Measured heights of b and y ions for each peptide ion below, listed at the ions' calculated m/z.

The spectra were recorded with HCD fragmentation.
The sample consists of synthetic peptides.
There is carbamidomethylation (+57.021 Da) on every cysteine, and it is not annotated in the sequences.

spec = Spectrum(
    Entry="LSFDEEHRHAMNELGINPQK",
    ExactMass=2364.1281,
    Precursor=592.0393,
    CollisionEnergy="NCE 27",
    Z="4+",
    peakList={798.847: (100, "b13²⁺"), 656.373: (68, "y6"), 883.899: (36, "b15²⁺"), 751.355: (36, "y19³⁺"), 591.965: (27, "y15³⁺"), 722.345: (25, "y18³⁺"), 486.267: (24, "y4"), 372.224: (21, "y3"), 532.900: (14, "b13³⁺"), 201.123: (11, "b2"), 734.325: (9, "b12²⁺"), 769.457: (8, "y7"), 147.113: (8, "y1"), 855.389: (6, "b14²⁺"), 599.351: (6, "y5"), 740.348: (4, "b19³⁺"), 940.441: (4, "b16²⁺"), 677.304: (4, "b11²⁺"), 611.784: (4, "b10²⁺"), 385.232: (3, "y7²⁺"), 1009.479: (2, "y17²⁺"), 673.322: (2, "y17³⁺"), 243.637: (2, "y4²⁺"), 186.616: (2, "y3²⁺")}
)

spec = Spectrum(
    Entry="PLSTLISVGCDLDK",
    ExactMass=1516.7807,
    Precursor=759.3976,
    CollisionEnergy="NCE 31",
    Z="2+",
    peakList={893.403: (100, "y8"), 1006.487: (80, "y9"), 1307.651: (60, "y12"), 707.303: (51, "y6"), 211.144: (46, "b2"), 298.176: (27, "b3"), 1119.571: (26, "y10"), 806.371: (25, "y7"), 512.308: (24, "b5"), 1220.619: (23, "y11"), 399.224: (20, "b4"), 262.140: (13, "y2"), 147.113: (12, "y1"), 1420.735: (12, "y13"), 490.251: (9, "y4"), 625.392: (9, "b6"), 375.224: (8, "y3"), 650.281: (7, "y5")}
)

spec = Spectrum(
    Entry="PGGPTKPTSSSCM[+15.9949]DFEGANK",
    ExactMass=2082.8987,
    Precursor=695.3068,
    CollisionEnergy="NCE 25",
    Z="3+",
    peakList={780.352: (100, "y7"), 544.213: (95, "y9²⁺"), 389.214: (94, "y4"), 710.298: (84, "b14²⁺"), 665.325: (69, "y6"), 927.388: (67, "y8"), 261.156: (55, "y2"), 518.257: (47, "y5"), 587.729: (47, "y10²⁺"), 579.266: (38, "b12²⁺"), 147.113: (33, "y1"), 848.353: (32, "b16²⁺"), 1087.418: (32, "y9"), 464.197: (29, "y8²⁺"), 652.784: (29, "b13²⁺"), 910.463: (29, "b10"), 538.298: (26, "b6"), 499.251: (25, "b11²⁺"), 997.495: (25, "b11"), 783.832: (23, "b15²⁺"), 912.382: (20, "b18²⁺"), 823.431: (19, "b9"), 332.193: (18, "y3"), 631.245: (15, "y11²⁺"), 876.864: (15, "b17²⁺"), 1174.450: (15, "y10"), 455.735: (13, "b10²⁺"), 155.081: (12, "b2"), 1157.526: (12, "b12"), 969.404: (12, "b19²⁺"), 212.103: (12, "b3"), 773.811: (9, "y14²⁺"), 837.859: (7, "y15²⁺"), 368.703: (6, "b8²⁺"), 410.203: (5, "b5"), 412.219: (5, "b9²⁺")}
)

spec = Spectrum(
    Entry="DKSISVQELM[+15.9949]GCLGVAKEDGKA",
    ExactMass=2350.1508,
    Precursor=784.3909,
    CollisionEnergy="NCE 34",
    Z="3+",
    peakList={874.463: (100, "y9"), 244.129: (91, "b2"), 718.373: (78, "y7"), 331.161: (58, "b3"), 275.171: (54, "y3"), 647.336: (50, "y6"), 797.384: (36, "y15²⁺"), 630.346: (35, "b6"), 519.241: (35, "y5"), 1204.588: (33, "b11"), 1204.599: (33, "y12"), 987.547: (31, "y10"), 218.150: (30, "y2"), 887.447: (30, "b8"), 817.441: (21, "y8"), 390.198: (21, "y4"), 758.404: (21, "b7"), 852.918: (17, "b16²⁺"), 1000.531: (16, "b9"), 531.277: (15, "b5"), 954.464: (15, "y18²⁺"), 1054.522: (14, "y20²⁺"), 437.735: (13, "y9²⁺"), 732.863: (12, "y14²⁺"), 910.948: (11, "y17²⁺"), 676.321: (10, "y13²⁺"), 602.803: (10, "y12²⁺"), 574.287: (8, "b10²⁺"), 574.292: (8, "y11²⁺"), 494.277: (7, "y10²⁺"), 500.769: (7, "b9²⁺")}
)

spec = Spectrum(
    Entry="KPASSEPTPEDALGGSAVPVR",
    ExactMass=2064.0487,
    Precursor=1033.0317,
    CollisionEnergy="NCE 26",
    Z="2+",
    peakList={1465.765: (100, "y15"), 600.299: (81, "b6"), 926.542: (52, "y10"), 968.984: (44, "y20²⁺"), 371.240: (38, "y3"), 1267.664: (37, "y13"), 1139.521: (29, "b11"), 226.155: (20, "b2"), 798.381: (19, "b17²⁺"), 798.399: (19, "b8"), 742.421: (16, "y8"), 1694.823: (15, "b18"), 920.458: (12, "y19²⁺"), 175.119: (11, "y1"), 1839.908: (11, "y19"), 471.256: (10, "b5"), 384.224: (9, "b4"), 297.192: (8, "b3"), 1768.871: (8, "y18"), 1041.569: (8, "y11"), 855.505: (7, "y9"), 1594.807: (6, "y16"), 1323.643: (6, "b13"), 541.346: (6, "y5"), 1681.839: (6, "y17"), 685.399: (5, "y7"), 1210.559: (5, "b12"), 733.386: (5, "y15²⁺")}
)

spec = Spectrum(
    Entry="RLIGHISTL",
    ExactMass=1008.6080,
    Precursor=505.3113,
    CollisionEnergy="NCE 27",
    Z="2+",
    peakList={389.240: (100, "b7²⁺"), 577.357: (98, "b5"), 289.182: (55, "b5²⁺"), 345.724: (49, "b6²⁺"), 690.441: (43, "b6"), 439.764: (35, "b8²⁺"), 233.150: (26, "y2"), 777.473: (14, "b7"), 320.182: (13, "y3"), 383.277: (8, "b3"), 132.102: (4, "y1"), 627.346: (4, "y6"), 433.266: (3, "y4"), 270.192: (2, "b2"), 570.325: (2, "y5"), 878.521: (1, "b8"), 740.430: (1, "y7"), 853.514: (1, "y8")}
)

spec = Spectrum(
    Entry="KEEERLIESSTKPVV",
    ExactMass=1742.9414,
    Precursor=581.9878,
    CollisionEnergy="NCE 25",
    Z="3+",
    peakList={808.430: (100, "y14²⁺"), 715.878: (94, "b12²⁺"), 314.207: (90, "y3"), 743.909: (44, "y13²⁺"), 514.275: (33, "b8²⁺"), 449.753: (32, "b7²⁺"), 651.830: (23, "b11²⁺"), 118.086: (16, "y1"), 717.414: (15, "y7"), 679.388: (14, "y12²⁺"), 813.938: (13, "b14²⁺"), 557.791: (12, "b9²⁺"), 601.307: (12, "b10²⁺"), 846.457: (10, "y8"), 217.155: (8, "y2"), 614.867: (8, "y11²⁺"), 630.382: (6, "y6"), 387.187: (6, "b3"), 258.145: (6, "b2"), 1302.654: (5, "b11"), 764.404: (5, "b13²⁺"), 336.669: (4, "b5²⁺"), 393.211: (4, "b6²⁺"), 442.302: (4, "y4"), 898.499: (3, "b7"), 516.230: (3, "b4"), 785.415: (2, "b6"), 959.541: (2, "y9")}
)

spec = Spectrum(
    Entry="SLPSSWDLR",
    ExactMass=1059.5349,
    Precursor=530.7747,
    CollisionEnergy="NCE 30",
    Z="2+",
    peakList={430.717: (100, "y7²⁺"), 860.426: (32, "y7"), 288.203: (20, "y2"), 201.123: (12, "b2"), 763.373: (12, "y6"), 676.341: (12, "y5"), 403.230: (8, "y3"), 175.119: (5, "y1"), 589.309: (4, "y4"), 773.346: (2, "b7"), 487.259: (2, "y8²⁺"), 298.176: (1, "b3")}
)